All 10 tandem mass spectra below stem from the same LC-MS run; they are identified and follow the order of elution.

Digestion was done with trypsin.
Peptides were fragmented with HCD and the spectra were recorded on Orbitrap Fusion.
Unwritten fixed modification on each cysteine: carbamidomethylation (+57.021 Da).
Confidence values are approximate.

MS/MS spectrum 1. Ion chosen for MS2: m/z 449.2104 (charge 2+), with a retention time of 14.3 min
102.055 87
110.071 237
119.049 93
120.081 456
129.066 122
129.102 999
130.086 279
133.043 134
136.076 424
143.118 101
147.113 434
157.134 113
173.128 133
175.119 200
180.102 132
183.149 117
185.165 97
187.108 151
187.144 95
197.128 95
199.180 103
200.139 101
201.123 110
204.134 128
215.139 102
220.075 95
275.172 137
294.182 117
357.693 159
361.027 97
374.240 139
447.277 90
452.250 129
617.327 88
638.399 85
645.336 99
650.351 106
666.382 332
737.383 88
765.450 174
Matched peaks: 147.113 -> y1+, 275.172 -> y3+, 374.240 -> y4+, 650.351 -> y6+, 737.383 -> y7+, 129.102 -> y1-H2O+, 130.086 -> y1-NH3+, 200.139 -> y2-H2O+, 201.123 -> y2-NH3+, 133.043 -> a1+, 220.075 -> a2+, 102.055 -> imm. E, 120.081 -> imm. F
Proposed sequence: CSFEVGAK (prob. 99%)
Mods: only the fixed ones
Backbone bonds with an ion: 5 of 7

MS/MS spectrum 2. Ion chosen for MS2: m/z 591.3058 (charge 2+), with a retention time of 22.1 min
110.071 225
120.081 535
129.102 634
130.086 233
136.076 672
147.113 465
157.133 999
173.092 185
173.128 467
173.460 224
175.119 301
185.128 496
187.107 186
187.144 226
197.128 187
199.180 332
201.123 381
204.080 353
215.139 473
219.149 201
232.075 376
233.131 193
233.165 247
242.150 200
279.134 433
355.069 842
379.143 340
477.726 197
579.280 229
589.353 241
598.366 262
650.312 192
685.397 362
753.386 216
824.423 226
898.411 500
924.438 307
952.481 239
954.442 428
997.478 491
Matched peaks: 147.113 -> y1+, 898.411 -> y8+, 997.478 -> y9+, 185.128 -> b2+, 129.102 -> y1-H2O+, 130.086 -> y1-NH3+, 157.133 -> a2+, 136.076 -> imm. Y
Proposed sequence: AIVSEGYSVEK (prob. 90%)
Mods: none
Backbone bonds with an ion: 3 of 10

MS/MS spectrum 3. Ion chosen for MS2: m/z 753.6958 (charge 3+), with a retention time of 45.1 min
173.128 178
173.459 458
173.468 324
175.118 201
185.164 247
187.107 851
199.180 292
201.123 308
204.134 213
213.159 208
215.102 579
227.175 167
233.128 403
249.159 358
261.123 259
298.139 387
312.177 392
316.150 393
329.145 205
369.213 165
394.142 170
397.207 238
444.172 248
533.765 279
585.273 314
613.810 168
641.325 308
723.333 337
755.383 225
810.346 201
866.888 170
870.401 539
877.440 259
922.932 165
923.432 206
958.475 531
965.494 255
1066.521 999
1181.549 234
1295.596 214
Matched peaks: 175.118 -> y1+, 312.177 -> y2+, 585.273 -> y5+, 958.475 -> y8+, 922.932 -> y16++, 215.102 -> b2+, 316.150 -> b3+, 298.139 -> b3-H2O+, 397.207 -> b4-H2O+, 187.107 -> a2+, 923.432 -> y16++ iso1
Proposed sequence: VDTVIINGAECEPYITGDHR (prob. 90%)
Mods: only the fixed ones
Backbone bonds with an ion: 7 of 19

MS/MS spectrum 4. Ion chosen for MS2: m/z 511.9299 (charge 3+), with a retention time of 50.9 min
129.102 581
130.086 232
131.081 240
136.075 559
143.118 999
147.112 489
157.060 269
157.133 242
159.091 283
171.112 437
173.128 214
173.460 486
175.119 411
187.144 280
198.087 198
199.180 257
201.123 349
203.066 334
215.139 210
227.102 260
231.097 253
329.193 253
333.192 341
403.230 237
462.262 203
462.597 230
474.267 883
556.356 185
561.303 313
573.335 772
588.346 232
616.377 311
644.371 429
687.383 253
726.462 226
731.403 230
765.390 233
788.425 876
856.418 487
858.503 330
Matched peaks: 147.112 -> y1+, 403.230 -> y4+, 474.267 -> y5+, 573.335 -> y6+, 644.371 -> y7+, 731.403 -> y8+, 788.425 -> y9+, 203.066 -> b2+, 129.102 -> y1-H2O+, 130.086 -> y1-NH3+, 201.123 -> y2-NH3+
Proposed sequence: SDVTETIGSAVANAAK (prob. 99%)
Mods: none
Backbone bonds with an ion: 8 of 15

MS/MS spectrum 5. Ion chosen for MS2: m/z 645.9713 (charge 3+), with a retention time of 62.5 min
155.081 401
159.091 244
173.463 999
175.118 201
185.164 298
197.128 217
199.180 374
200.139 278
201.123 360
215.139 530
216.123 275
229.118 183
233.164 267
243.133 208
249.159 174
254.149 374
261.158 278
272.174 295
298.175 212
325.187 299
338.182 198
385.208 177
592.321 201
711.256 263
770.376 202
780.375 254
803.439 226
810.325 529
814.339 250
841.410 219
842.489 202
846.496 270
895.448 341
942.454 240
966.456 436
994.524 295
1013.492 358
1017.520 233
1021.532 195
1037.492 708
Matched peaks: 770.376 -> y5+, 841.410 -> y6+, 942.454 -> y7+, 1013.492 -> y8+, 711.256 -> b6+, 810.325 -> b7+, 159.091 -> imm. W
Proposed sequence: HEDVDDVIATAWNWHK (prob. 90%)
Mods: none
Backbone bonds with an ion: 6 of 15

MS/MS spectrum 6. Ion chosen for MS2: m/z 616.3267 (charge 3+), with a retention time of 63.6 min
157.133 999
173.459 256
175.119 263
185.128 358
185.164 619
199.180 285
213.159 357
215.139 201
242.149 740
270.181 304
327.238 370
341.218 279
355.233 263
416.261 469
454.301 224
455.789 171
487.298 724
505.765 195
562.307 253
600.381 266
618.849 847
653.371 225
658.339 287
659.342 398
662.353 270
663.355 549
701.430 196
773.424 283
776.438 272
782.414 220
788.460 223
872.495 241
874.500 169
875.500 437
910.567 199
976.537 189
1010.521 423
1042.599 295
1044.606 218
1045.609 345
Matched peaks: 175.119 -> y1+, 416.261 -> y4+, 487.298 -> y5+, 600.381 -> y6+, 701.430 -> y7+, 788.460 -> y8+, 875.500 -> y9+, 976.537 -> y10+, 213.159 -> b2+, 270.181 -> b3+, 659.342 -> y13-NH3++, 185.164 -> a2+, 242.149 -> int. IAG
Proposed sequence: VLGGADTWATSSTIAGALR (prob. 99%)
Mods: none
Backbone bonds with an ion: 10 of 18

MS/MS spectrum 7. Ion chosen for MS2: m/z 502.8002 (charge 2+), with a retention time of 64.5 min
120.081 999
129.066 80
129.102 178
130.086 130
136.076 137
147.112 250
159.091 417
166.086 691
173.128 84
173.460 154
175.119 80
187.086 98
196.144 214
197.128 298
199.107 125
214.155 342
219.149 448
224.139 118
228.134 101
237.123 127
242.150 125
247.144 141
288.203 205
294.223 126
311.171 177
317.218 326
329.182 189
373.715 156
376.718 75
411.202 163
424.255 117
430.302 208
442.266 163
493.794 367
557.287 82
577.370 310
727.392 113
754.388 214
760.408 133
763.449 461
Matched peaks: 147.112 -> y1+, 317.218 -> y3+, 430.302 -> y4+, 577.370 -> y5+, 763.449 -> y6+, 242.150 -> b2+, 129.102 -> y1-H2O+, 130.086 -> y1-NH3+, 373.715 -> y6-NH3++, 224.139 -> b2-H2O+, 411.202 -> b3-NH3+, 557.287 -> b4-H2O+, 727.392 -> b6-H2O+, 214.155 -> a2+, 493.794 -> precursor-H2O++, 120.081 -> imm. F, 159.091 -> imm. W
Proposed sequence: QIWFIGIK (prob. 99%)
Mods: none
Backbone bonds with an ion: 5 of 7

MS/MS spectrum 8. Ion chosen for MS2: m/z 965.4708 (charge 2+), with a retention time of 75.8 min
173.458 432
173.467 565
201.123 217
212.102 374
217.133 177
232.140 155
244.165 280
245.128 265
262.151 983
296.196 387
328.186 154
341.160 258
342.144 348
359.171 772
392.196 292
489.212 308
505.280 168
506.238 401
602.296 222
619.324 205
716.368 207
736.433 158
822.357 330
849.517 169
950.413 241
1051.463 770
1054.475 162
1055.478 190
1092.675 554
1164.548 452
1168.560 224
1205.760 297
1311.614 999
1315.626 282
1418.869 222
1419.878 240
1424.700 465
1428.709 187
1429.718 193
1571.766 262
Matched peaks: 262.151 -> y2+, 822.357 -> y8+, 950.413 -> y9+, 1051.463 -> y10+, 1164.548 -> y11+, 1311.614 -> y12+, 1424.700 -> y13+, 1571.766 -> y14+, 212.102 -> b2+, 359.171 -> b3+, 506.238 -> b4+, 619.324 -> b5+, 341.160 -> b3-H2O+, 342.144 -> b3-NH3+, 489.212 -> b4-NH3+, 602.296 -> b5-NH3+, 217.133 -> int. PF-CO, 245.128 -> int. PF, 392.196 -> int. PFF, 505.280 -> int. PFFI
Proposed sequence: NPFFIFLTQSGETADSR (prob. 99%)
Mods: none
Backbone bonds with an ion: 9 of 16

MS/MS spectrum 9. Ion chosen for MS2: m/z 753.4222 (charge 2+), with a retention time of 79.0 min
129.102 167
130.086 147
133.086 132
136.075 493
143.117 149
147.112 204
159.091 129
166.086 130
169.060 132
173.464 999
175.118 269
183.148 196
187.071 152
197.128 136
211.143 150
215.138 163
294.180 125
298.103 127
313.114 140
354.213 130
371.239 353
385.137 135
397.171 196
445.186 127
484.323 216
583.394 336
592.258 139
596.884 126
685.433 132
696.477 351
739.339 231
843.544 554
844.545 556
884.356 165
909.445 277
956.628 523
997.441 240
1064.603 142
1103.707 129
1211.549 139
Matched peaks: 175.118 -> y1+, 371.239 -> y3+, 484.323 -> y4+, 583.394 -> y5+, 696.477 -> y6+, 843.544 -> y7+, 956.628 -> y8+, 1103.707 -> y9+, 187.071 -> b2+, 354.213 -> y3-NH3+, 169.060 -> b2-H2O+, 298.103 -> b3-H2O+, 385.137 -> b4-H2O+, 844.545 -> y7+ iso1
Proposed sequence: EGESFLFLVLPVR (prob. 99%)
Mods: none
Backbone bonds with an ion: 9 of 12

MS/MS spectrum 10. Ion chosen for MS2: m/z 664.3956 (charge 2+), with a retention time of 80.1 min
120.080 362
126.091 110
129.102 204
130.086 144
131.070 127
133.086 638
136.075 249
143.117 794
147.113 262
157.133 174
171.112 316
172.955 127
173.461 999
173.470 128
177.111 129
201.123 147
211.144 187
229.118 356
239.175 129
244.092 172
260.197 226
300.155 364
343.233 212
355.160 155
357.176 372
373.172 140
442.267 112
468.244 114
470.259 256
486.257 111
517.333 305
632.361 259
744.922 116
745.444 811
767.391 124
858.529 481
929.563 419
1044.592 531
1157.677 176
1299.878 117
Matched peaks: 147.113 -> y1+, 260.197 -> y2+, 517.333 -> y5+, 632.361 -> y6+, 745.444 -> y7+, 858.529 -> y8+, 929.563 -> y9+, 1044.592 -> y10+, 1157.677 -> y11+, 171.112 -> b2+, 470.259 -> b5+, 129.102 -> y1-H2O+, 130.086 -> y1-NH3+, 143.117 -> a2+, 442.267 -> a5+, 201.123 -> int. SI, 229.118 -> int. ID, 300.155 -> int. IDA, 373.172 -> int. LDGS
Proposed sequence: GIIDAILDGSILK (prob. 99%)
Mods: none
Backbone bonds with an ion: 9 of 12